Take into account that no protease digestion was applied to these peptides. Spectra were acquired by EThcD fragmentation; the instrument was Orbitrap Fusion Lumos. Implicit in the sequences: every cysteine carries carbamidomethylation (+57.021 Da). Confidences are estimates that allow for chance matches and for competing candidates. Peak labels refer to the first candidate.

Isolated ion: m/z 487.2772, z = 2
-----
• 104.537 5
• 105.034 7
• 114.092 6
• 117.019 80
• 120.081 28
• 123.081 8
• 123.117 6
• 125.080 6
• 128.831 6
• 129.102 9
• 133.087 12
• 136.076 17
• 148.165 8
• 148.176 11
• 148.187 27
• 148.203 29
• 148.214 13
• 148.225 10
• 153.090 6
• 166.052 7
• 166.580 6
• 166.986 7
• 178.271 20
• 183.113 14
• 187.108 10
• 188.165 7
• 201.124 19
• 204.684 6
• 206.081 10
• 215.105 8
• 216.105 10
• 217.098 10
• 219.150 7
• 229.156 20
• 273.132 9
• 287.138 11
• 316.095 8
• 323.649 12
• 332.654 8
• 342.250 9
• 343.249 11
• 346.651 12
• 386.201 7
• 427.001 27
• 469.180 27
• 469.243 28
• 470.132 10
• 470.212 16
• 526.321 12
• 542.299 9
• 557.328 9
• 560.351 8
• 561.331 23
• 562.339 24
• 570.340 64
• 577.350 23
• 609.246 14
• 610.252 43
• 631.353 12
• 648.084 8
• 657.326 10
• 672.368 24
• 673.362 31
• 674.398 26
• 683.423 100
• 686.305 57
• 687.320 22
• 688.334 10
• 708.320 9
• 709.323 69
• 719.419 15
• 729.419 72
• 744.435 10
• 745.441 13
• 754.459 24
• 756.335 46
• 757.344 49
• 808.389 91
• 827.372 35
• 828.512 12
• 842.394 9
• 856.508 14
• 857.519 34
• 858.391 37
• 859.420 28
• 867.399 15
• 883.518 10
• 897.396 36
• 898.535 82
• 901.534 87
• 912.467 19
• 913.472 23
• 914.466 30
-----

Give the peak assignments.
{"577.35": "y5", "674.40": "y6", "745.44": "y7", "561.33": "z5", "729.42": "z7", "570.34": "c5", "683.42": "c6", "754.46": "c7", "901.53": "c8", "562.34": "z5+H", "719.42": "b7-H2O", "201.12": "a2", "120.08": "imm F"}

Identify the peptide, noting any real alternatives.
EVAPRLAFA [confident]

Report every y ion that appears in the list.
y5, y6 and y7.